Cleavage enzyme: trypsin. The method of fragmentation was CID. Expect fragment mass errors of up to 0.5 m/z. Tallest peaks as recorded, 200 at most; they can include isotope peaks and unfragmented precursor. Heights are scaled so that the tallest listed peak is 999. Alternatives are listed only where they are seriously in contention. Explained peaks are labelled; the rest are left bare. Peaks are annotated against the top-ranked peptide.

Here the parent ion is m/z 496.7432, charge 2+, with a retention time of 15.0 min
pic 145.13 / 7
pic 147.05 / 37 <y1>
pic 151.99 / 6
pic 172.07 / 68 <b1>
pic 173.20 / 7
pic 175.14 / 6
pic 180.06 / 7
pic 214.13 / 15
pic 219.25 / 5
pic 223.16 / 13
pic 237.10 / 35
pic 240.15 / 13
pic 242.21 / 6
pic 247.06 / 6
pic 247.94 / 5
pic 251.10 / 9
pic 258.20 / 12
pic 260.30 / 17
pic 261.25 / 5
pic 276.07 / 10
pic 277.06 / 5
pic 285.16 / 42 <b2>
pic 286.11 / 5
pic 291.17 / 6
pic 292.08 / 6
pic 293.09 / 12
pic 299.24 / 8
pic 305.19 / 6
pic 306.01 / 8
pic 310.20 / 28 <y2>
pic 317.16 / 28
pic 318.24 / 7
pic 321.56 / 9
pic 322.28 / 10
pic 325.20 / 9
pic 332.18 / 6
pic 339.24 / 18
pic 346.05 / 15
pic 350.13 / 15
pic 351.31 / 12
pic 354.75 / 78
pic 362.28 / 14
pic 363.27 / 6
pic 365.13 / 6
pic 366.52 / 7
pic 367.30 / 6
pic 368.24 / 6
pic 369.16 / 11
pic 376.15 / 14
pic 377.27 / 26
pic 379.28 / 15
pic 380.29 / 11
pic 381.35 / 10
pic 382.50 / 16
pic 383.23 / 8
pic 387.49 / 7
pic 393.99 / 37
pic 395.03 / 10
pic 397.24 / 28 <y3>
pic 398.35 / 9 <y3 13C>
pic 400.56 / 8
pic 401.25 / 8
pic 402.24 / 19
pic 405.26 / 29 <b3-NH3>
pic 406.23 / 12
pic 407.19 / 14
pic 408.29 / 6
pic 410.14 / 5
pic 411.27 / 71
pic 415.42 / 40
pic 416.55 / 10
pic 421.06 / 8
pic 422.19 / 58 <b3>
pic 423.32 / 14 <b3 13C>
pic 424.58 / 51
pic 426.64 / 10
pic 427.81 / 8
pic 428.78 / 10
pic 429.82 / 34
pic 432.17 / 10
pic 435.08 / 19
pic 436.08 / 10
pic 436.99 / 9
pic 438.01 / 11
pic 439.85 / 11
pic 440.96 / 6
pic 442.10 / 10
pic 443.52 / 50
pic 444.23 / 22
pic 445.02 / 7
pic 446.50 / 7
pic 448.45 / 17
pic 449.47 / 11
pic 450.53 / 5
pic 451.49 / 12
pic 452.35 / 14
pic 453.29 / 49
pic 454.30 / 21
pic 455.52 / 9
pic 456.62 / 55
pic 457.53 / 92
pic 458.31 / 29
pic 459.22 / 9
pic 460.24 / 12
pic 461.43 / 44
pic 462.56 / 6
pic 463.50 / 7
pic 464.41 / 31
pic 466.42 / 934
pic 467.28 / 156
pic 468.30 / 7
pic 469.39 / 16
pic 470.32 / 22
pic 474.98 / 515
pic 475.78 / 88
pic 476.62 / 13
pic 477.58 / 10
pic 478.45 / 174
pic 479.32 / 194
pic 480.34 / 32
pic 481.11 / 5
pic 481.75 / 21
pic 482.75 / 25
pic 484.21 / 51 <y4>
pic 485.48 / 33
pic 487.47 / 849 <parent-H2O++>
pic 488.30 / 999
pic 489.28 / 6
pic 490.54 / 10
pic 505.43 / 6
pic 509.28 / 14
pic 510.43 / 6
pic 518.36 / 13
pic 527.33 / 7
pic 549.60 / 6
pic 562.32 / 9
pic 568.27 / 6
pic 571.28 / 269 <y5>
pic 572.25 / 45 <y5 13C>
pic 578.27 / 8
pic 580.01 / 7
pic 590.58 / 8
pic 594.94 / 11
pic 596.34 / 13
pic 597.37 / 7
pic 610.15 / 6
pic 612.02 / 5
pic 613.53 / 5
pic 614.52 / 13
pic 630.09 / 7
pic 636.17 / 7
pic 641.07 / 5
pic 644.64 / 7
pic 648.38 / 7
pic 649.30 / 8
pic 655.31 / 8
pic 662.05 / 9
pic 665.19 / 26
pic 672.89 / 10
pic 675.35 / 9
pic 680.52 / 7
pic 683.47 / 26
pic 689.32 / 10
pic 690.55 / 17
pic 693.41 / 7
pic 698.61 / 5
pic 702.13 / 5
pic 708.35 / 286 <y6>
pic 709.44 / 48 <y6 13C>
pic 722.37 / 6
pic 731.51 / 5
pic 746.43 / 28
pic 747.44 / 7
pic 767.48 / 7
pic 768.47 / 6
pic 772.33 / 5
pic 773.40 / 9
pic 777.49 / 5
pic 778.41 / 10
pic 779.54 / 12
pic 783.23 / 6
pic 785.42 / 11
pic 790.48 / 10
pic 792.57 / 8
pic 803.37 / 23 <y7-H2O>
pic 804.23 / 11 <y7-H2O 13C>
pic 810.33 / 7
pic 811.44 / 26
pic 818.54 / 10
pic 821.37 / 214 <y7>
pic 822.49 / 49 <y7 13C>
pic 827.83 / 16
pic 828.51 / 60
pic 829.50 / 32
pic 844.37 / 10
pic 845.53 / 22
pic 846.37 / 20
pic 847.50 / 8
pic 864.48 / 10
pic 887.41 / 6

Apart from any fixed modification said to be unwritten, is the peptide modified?
Yes, the peptide has carbamylation on the N-terminus.

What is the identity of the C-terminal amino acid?
Lysine [K].

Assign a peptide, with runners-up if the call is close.
[+43.0058]-QLHSSSYK 90%

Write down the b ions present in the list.
b1, b2 and b3.

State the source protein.
Ferric uptake regulation protein (fur, P54574), residues 11 to 18.

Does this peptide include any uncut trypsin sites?
It has none.

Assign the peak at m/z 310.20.
The ion observed at m/z 310.20 is y2. It represents the last 2 residues (YK), charge 1+.